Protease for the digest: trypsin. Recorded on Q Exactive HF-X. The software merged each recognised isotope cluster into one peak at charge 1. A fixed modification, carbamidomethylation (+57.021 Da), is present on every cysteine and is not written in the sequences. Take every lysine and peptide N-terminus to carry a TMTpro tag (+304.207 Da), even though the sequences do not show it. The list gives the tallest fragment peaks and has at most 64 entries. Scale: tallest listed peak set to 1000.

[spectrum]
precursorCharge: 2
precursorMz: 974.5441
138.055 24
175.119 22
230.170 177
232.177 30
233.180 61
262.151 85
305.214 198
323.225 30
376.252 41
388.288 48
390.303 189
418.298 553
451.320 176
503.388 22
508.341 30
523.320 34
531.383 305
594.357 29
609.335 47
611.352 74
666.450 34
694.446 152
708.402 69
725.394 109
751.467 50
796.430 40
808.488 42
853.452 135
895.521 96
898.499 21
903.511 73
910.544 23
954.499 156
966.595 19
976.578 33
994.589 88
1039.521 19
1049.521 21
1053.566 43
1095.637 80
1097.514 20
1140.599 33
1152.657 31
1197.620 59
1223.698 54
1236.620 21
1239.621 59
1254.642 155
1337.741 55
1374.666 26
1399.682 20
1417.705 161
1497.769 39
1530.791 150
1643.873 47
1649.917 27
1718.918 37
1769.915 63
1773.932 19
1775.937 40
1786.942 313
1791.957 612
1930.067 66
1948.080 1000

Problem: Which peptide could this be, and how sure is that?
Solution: IIYGGSVTGANCK 0.99

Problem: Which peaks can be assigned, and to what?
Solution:
305.214	whole tag
390.303	a1
418.298	b1
451.320	y1
503.388	a2
531.383	b2
611.352	y2
666.450	a3
694.446	b3
725.394	y3
751.467	b4
796.430	y4
808.488	b5
853.452	y5
895.521	b6
954.499	y6
966.595	a7
976.578	b7-H2O
994.589	b7
1053.566	y7
1095.637	b8
1140.599	y8
1152.657	b9
1197.620	y9
1223.698	b10
1254.642	y10
1337.741	b11
1417.705	y11
1497.769	b12
1530.791	y12
1948.080	parent

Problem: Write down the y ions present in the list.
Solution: y1, y2, y3, y4, y5, y6, y7, y8, y9, y10, y11 and y12.

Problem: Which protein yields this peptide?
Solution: Triosephosphate isomerase (TPI1, A0A9F2KUS9), residues 206 to 218.